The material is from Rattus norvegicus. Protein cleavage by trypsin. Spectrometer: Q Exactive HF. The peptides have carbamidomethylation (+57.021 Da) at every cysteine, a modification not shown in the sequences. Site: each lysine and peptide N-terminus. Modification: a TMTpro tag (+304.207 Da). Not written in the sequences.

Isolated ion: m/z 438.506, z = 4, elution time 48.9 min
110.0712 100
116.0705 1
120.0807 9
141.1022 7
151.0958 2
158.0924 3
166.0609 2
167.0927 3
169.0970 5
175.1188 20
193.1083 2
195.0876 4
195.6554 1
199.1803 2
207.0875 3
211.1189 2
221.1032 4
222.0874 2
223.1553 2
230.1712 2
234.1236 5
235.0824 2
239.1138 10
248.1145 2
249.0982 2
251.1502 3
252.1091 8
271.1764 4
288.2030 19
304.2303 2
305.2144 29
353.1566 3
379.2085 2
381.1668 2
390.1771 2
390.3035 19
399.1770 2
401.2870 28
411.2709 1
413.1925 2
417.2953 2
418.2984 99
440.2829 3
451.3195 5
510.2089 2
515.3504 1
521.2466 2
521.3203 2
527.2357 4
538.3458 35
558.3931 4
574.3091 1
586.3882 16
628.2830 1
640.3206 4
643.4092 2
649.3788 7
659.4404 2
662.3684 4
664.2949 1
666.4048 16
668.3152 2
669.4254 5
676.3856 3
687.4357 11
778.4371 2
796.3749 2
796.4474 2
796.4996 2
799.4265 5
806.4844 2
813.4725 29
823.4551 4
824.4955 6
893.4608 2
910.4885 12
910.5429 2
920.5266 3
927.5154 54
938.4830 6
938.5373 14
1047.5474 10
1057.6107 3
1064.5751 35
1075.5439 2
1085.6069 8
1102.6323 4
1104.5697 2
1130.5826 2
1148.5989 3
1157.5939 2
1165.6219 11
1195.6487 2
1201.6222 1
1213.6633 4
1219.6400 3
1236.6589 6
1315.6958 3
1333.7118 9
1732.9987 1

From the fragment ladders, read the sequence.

With m/z 438.506 and charge 4+, the precursor has a neutral mass of 1749.995 Da.

From a start of water plus a proton (19.018), the y ions read from the C-terminal end:
y1 175.1188: +156.1010 = R
y2 288.2030: +113.0842 = L/I
y3 401.2870: +113.0840 = L/I
y4 538.3458: +137.0588 = H
y5 666.4048: +128.0590 = Q
y6 813.4725: +147.0677 = F
y7 927.5154: +114.0429 = N
y8 1064.5751: +137.0597 = H
y9 1165.6219: +101.0468 = T
y10 1236.6589: +71.0370 = A
y11 1333.7118: +97.0529 = P
From the final y ion to the whole peptide (MH+): 417.29 = L/I with the terminal +304.21

Reading the b ions from the N-terminus, with a proton (1.007) as the start:
b1 418.2984: +417.2911 = L/I with the terminal +304.21
b2 515.3504: +97.0520 = P
b3 586.3882: +71.0378 = A
b4 687.4357: +101.0475 = T
b5 824.4955: +137.0598 = H
b6 938.5373: +114.0418 = N
b7 1085.6069: +147.0696 = F
b8 1213.6633: +128.0564 = Q

The spectrum matches LPATHNFQHLLR, whose calculated mass is 1749.996 Da. The masses do not tell L from I, so that choice is not read from the ladders.

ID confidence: firm, 99%
Assigned peaks: 110.0712: imm(H); 120.0807: imm(F); 141.1022: internal PA-CO; 158.0924: y1-NH3; 169.0970: internal PA; 175.1188: y1; 211.1189: internal TH-CO; 221.1032: internal TH-H2O; 223.1553: internal HL-CO; 239.1138: internal TH; 251.1502: internal HL; 252.1091: internal HN; 271.1764: y2-NH3; 288.2030: y2; 305.2144: cleaved tag; 353.1566: internal THN; 379.2085: internal QHL; 390.1771: internal NFQ; 390.3035: a1; 399.1770: internal HNF; 401.2870: y3; 413.1925: internal FQH; 418.2984: b1; 515.3504: b2; 521.2466: internal PATHN; 521.3203: y4-NH3; 527.2357: internal HNFQ; 538.3458: y4; 558.3931: a3; 574.3091: y9-H2O++; 586.3882: b3; 649.3788: y5-NH3; 659.4404: a4; 666.4048: y5; 668.3152: internal PATHNF; 669.4254: b4-H2O; 687.4357: b4; 796.4474: y6-NH3; 796.4996: a5; 806.4844: b5-H2O; 813.4725: y6; 824.4955: b5; 910.4885: y7-NH3; 910.5429: a6; 920.5266: b6-H2O; 927.5154: y7; 938.5373: b6; 1047.5474: y8-NH3; 1057.6107: a7; 1064.5751: y8; 1085.6069: b7; 1148.5989: y9-NH3; 1165.6219: y9; 1195.6487: b8-H2O; 1213.6633: b8; 1219.6400: y10-NH3; 1236.6589: y10; 1315.6958: y11-H2O; 1333.7118: y11